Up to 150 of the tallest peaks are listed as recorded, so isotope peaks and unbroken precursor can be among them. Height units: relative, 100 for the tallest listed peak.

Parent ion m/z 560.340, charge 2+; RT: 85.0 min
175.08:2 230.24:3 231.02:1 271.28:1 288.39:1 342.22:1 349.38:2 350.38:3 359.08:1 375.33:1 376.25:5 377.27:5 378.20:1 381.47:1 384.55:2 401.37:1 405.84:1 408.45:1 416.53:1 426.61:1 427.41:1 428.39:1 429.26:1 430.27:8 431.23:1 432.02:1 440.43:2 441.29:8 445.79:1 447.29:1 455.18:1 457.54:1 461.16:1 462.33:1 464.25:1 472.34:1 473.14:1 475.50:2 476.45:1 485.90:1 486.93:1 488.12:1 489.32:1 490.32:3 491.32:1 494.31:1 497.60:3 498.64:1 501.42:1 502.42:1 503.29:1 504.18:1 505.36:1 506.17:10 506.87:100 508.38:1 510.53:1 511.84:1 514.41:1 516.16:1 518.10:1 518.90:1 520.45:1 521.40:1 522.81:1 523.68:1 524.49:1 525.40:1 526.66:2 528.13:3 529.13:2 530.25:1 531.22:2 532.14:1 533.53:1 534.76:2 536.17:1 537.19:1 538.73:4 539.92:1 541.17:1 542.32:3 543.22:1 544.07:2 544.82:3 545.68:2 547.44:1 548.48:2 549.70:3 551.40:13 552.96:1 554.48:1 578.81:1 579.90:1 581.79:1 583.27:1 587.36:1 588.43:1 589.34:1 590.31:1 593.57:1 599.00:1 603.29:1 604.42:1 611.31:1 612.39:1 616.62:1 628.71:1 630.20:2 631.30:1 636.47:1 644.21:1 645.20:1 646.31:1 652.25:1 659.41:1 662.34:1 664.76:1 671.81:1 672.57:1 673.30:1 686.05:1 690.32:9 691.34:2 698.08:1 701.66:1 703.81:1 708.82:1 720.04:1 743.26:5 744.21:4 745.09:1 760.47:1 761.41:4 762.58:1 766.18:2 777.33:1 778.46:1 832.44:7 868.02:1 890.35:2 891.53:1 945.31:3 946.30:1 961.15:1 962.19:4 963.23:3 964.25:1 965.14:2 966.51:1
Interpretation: (tmt)-FLAEAAIR
Confidence in the match: 0.99
Molecular formula: C49[13C]4H87N12[15N]O13
Calculated monoisotopic mass: 1118.6651 Da
Share of listed intensity explained: 16%
Bonds covered: 4 of 7
Protein: Mechanosensitive cation channel TMEM63B (TMEM63B, Q5T3F8)
Organism: Homo sapiens
Order taken from the database: F1-L2, A3-E4, I7-R8
Explained peaks: y4 at 430.27, b2 at 490.32, b4 at 690.32, b5 at 761.41, b6 at 832.44, y5-NH3 at 542.32, parent-H2O 2+ at 551.40, y4 iso1 at 431.23, b2 iso1 at 491.32, y5-NH3 iso1 at 543.22, b4 iso1 at 691.34, b5 iso1 at 762.58

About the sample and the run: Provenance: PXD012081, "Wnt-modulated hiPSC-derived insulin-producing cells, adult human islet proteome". Species of origin: Homo sapiens. Conditions of this sample: run type: fraction series; material: hiPSC-derived pancreatic endocrine cells and adult pancreatic islets (mixed in TMT pool); extract: basic pH reversed-phase peptide fraction. Protease for the digest: trypsin. These are CID spectra acquired on Orbitrap Fusion. Fragment m/z values are accurate only to about 0.5.